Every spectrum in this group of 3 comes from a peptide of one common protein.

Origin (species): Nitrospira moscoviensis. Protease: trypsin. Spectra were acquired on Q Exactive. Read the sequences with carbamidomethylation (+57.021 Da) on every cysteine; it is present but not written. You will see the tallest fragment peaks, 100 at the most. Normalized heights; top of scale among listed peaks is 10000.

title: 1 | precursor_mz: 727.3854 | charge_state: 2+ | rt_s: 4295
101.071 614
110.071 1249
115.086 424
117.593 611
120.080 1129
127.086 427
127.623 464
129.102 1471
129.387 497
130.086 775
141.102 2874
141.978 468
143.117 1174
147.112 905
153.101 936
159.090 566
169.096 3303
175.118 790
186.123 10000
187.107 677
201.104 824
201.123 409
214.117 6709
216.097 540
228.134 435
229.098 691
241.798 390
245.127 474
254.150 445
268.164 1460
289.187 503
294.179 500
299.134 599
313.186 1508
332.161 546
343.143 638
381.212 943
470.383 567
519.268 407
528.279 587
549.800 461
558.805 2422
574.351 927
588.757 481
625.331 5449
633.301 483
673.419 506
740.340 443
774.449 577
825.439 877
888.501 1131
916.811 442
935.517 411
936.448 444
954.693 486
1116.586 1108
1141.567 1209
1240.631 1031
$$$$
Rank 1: NVVSTQSLPFSFK (99%)
Peak identities:
- immonium Q, 101.07
- immonium F, 120.08
- y1-18, 129.10
- y1-17, 130.09
- y1, 147.11
- internal VS-18, 169.10
- a2, 186.12
- internal VS, 187.11
- internal SL, 201.12
- b2, 214.12
- internal QS, 216.10
- internal PF, 245.13
- y2, 294.18
- b3, 313.19
- internal PFS, 332.16
- y3, 381.21
- y9-17^2, 519.27
- y4, 528.28
- y5, 625.33
- y7, 825.44

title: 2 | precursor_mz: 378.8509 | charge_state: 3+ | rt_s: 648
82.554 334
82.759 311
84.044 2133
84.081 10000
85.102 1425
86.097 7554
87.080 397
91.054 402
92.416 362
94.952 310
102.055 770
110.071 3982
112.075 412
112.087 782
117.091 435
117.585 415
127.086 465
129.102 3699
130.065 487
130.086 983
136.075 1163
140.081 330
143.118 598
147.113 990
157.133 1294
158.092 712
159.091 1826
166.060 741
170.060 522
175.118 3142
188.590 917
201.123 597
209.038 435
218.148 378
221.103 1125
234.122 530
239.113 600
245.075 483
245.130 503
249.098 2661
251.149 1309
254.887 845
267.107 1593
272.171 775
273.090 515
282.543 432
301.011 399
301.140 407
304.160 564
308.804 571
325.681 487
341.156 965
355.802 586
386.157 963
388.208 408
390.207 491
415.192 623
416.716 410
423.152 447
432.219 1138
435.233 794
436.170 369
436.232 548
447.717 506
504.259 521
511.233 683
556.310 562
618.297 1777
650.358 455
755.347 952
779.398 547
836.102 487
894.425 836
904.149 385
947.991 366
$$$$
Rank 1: LHEHWQER (99%)
Peak identities:
- immonium E-18, 84.04
- immonium L/I, 86.10
- immonium E, 102.06
- immonium H, 110.07
- immonium R-17, 112.09
- y1-17, 158.09
- immonium W, 159.09
- y1, 175.12
- b2, 251.15
- y4-17^2, 301.14
- y2, 304.16
- y7^3, 341.16
- y3-17, 415.19
- y3, 432.22
- y7^2, 511.23
- y4, 618.30

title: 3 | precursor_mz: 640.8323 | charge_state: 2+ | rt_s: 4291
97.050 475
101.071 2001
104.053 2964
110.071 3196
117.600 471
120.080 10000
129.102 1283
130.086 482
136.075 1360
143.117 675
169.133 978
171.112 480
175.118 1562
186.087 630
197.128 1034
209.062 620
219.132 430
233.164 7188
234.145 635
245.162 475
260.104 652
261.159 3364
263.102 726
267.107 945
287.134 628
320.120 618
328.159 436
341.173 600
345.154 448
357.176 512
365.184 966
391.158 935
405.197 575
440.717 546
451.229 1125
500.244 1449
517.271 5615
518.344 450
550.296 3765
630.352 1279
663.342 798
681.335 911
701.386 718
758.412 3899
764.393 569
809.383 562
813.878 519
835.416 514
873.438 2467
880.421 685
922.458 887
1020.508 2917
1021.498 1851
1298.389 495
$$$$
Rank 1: FLFDGAIPTGSR (99%)
Peak identities:
- immonium F, 120.08
- y1, 175.12
- a2, 233.16
- b2, 261.16
- internal FD, 263.10
- internal DGAI, 357.18
- internal FDGA, 391.16
- y5-17, 500.24
- y5, 517.27
- y6, 630.35
- y7, 701.39
- y8, 758.41
- b7, 764.39
- y9, 873.44
- y10, 1020.51

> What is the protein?
Glycosyl transferase family 28 C-terminal domain-containing protein (NITMOv2_2449, A0A0K2GE32).

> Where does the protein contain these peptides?
LHEHWQER (85-92), FLFDGAIPTGSR (237-248), NVVSTQSLPFSFK (249-261).

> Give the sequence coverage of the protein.
Coverage = 33/362 residues = 9%.